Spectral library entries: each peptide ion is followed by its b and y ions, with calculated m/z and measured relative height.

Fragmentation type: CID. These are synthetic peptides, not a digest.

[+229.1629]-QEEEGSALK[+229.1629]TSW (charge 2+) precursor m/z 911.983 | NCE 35
358.229	17	b1
487.271	26	b2
616.314	32	b3
668.851	2	y10(2+)
715.898	100	b9(2+)
745.357	52	b4
750.435	24	y4
766.422	64	b10(2+)
802.378	15	b5
809.938	88	b11(2+)
863.519	19	y5
889.410	31	b6
934.556	14	y6
960.447	21	b7
1021.588	10	y7
1073.531	22	b8
1078.609	42	y8
1207.652	25	y9
1336.695	21	y10
1430.789	2	b9
1465.737	17	y11

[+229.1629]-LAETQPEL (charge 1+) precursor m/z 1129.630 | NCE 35
343.254	4	b1
358.197	1	y3
414.291	6	b2
543.334	20	b3
644.382	17	b4
772.440	100	b5
787.383	1	y7
869.493	4	b6
998.536	23	b7

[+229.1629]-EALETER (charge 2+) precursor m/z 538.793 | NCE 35
175.119	30	y1
267.630	1	y4(2+)
304.162	3	y2
359.213	21	b1
359.690	3	y6(2+)
405.209	59	y3
430.250	28	b2
534.252	2	y4
543.334	19	b3
647.336	11	y5
672.377	100	b4
718.373	32	y6
773.424	26	b5
902.467	66	b6

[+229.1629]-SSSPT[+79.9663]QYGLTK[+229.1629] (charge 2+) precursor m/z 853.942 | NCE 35
317.202	15	b1
376.276	70	y1
404.234	25	b2
477.323	29	y2
491.266	50	b3
560.286	3	y7(2+)
588.319	13	b4
590.407	11	y3
608.812	2	y8(2+)
647.429	58	y4
652.328	5	y9(2+)
769.333	13	b5
810.492	85	y5
897.392	11	b6
938.551	100	y6
1060.455	28	b7
1117.476	6	b8
1119.565	23	y7
1216.618	30	y8
1230.561	14	b9
1303.650	14	y9
1331.608	14	b10
1390.682	10	y10

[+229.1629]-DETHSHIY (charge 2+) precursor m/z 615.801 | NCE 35
295.165	2	y2
345.197	3	b1
356.677	1	b4(2+)
400.193	2	b5(2+)
432.224	6	y3
468.722	88	b6(2+)
474.240	5	b2
519.256	4	y4
525.264	100	b7(2+)
575.287	6	b3
712.346	12	b4
757.363	2	y6
799.378	14	b5
886.405	2	y7
936.437	4	b6

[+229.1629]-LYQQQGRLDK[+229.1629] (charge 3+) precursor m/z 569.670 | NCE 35
343.254	17	b1
376.276	76	y1
409.258	7	y5(2+)
473.288	10	y6(2+)
491.303	31	y2
506.318	24	b2
537.317	14	y7(2+)
552.312	17	b7(2+)
601.346	14	y8(2+)
604.387	31	y3
608.854	7	b8(2+)
634.376	24	b3
666.367	100	b9(2+)
682.878	34	y9(2+)
762.435	14	b4
890.493	7	b5
947.515	3	b6

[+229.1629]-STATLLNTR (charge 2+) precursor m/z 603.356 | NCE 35
175.119	7	y1
276.167	7	y2
317.202	23	b1
390.210	12	y3
418.250	17	b2
445.259	3	y8(2+)
489.287	20	b3
503.294	13	y4
590.335	36	b4
616.378	13	y5
703.419	100	b5
717.425	27	y6
788.462	37	y7
816.503	84	b6
889.510	48	y8
930.546	45	b7
1031.593	23	b8

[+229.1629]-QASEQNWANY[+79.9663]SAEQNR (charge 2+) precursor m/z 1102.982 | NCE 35
358.229	36	b1
417.220	34	y3
429.266	34	b2
516.298	33	b3
546.263	16	y4
617.300	43	y5
645.341	67	b4
659.764	1	y10(2+)
704.332	57	y6
716.786	3	y11(2+)
773.399	64	b5
780.815	3	y12(2+)
845.336	4	y13(2+)
887.442	100	b6
888.852	37	y14(2+)
947.362	38	y7
1061.405	73	y8
1073.521	98	b7
1132.442	94	y9
1144.558	75	b8
1258.601	46	b9
1318.521	72	y10
1432.564	46	y11
1501.631	35	b10
1560.623	3	y12
1588.663	13	b11
1659.700	15	b12
1689.665	6	y13
1776.697	30	y14
1788.743	42	b13
1847.734	29	y15
1916.801	9	b14

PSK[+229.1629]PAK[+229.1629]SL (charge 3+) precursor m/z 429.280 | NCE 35
185.092	4	b2
219.134	3	y2
271.679	13	b3(2+)
320.205	2	b4(2+)
324.218	1	y4(2+)
355.724	2	b5(2+)
372.744	100	y5(2+)
534.352	7	b6(2+)
542.350	32	b3
551.373	18	y6(2+)
576.392	10	y3
577.869	5	b7(2+)
594.889	18	y7(2+)
647.429	5	y4
744.482	15	y5

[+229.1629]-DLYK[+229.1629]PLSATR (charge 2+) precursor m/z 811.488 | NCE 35
345.197	15	b1
434.236	3	y4
458.281	7	b2
501.319	3	y7(2+)
547.320	2	y5
582.851	4	y8(2+)
594.873	4	b6(2+)
621.345	8	b3
638.389	10	b7(2+)
639.393	100	y9(2+)
644.373	31	y6
673.908	8	b8(2+)
724.432	11	b9(2+)
978.602	22	b4
1001.630	11	y7
1075.655	1	b5
1164.694	10	y8
1188.739	3	b6
1275.771	1	b7
1277.778	13	y9
1346.808	2	b8
1447.856	7	b9

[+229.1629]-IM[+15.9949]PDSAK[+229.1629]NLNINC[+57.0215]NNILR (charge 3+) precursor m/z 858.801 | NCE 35
315.190	8	y5(2+)
343.254	11	b1
401.287	1	y3
490.290	5	b2
515.330	2	y4
609.352	4	b7(2+)
629.373	3	y5
666.373	6	b8(2+)
702.369	15	b4
722.915	7	b9(2+)
779.937	12	b10(2+)
789.404	4	y6
836.479	11	b11(2+)
893.501	9	y13(2+)
903.447	11	y7
937.017	100	y14(2+)
973.516	1	b13(2+)
994.531	1	y15(2+)
1016.531	7	y8
1030.537	2	b14(2+)
1043.057	38	y16(2+)
1087.559	6	b15(2+)
1116.575	15	y17(2+)
1130.573	12	y9
1144.101	4	b16(2+)
1200.643	11	b17(2+)
1243.658	4	y10
1357.700	4	y11

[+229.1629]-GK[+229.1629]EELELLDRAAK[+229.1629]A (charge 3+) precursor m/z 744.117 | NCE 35
287.192	1	b1
373.248	100	y5(2+)
387.250	7	b3(2+)
430.761	4	y6(2+)
447.313	11	y2
451.771	19	b4(2+)
487.303	4	y7(2+)
508.313	14	b5(2+)
518.350	21	y3
543.845	60	y8(2+)
572.834	40	b6(2+)
589.387	38	y4
608.367	8	y9(2+)
629.376	34	b7(2+)
644.450	11	b2
664.909	49	y10(2+)
685.918	32	b8(2+)
729.430	11	y11(2+)
743.432	1	b9(2+)
745.488	16	y5
773.492	16	b3
793.951	5	y12(2+)
821.482	27	b10(2+)
857.001	5	b11(2+)
860.515	4	y6
892.520	8	b12(2+)
902.535	26	b4
972.580	8	y13(2+)
973.599	5	y7
1015.619	8	b5
1071.148	1	b13(2+)
1086.683	7	y8
1144.661	36	b6
1215.726	3	y9
1257.745	10	b7
1328.810	12	y10
1370.830	3	b8
1457.853	1	y11
1485.856	40	b9

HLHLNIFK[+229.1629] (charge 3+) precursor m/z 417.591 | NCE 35
188.642	3	y1(2+)
251.150	6	b2
262.176	13	y2(2+)
308.172	97	b5(2+)
318.718	7	y3(2+)
364.714	79	b6(2+)
375.739	9	y4(2+)
376.276	70	y1
388.209	8	b3
432.281	2	y5(2+)
438.248	16	b7(2+)
501.293	12	b4
523.344	100	y2
557.353	4	y7(2+)
615.336	25	b5
636.428	16	y3
728.420	11	b6
750.471	1	y4

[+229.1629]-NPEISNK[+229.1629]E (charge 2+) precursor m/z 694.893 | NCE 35
344.213	47	b1
441.266	2	b2
505.318	6	y2
523.290	3	y7(2+)
570.308	22	b3
619.361	7	y3
621.366	26	b7(2+)
683.393	9	b4
706.393	22	y4
770.425	4	b5
819.477	20	y5
884.468	4	b6
948.520	4	y6
1045.573	100	y7